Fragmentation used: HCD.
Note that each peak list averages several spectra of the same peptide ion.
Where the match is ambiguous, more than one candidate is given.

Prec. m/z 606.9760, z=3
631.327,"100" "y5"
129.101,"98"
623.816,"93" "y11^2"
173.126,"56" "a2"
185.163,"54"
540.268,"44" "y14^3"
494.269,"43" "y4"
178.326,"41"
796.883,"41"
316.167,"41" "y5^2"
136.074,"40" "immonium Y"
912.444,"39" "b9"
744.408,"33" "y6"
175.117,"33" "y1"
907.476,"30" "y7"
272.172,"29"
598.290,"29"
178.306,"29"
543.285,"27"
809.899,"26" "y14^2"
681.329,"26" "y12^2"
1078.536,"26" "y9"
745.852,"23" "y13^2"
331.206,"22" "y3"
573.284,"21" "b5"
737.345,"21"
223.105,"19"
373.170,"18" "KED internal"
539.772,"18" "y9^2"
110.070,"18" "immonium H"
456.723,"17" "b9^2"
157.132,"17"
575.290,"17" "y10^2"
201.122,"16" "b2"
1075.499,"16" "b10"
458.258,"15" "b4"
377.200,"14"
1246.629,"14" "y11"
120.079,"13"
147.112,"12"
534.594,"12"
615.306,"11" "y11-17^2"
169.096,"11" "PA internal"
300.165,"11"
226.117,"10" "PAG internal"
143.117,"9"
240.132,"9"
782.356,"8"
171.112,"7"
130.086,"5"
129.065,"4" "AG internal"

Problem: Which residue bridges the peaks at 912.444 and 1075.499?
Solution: Gap of 163.055 observed, consistent with residue mass 163.063 for tyrosine (Y).

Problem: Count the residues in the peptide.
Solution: The peptide has 16 residues.

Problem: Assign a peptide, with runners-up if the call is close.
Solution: SLKEDPAGNYIHYGVR
Certainty: 99%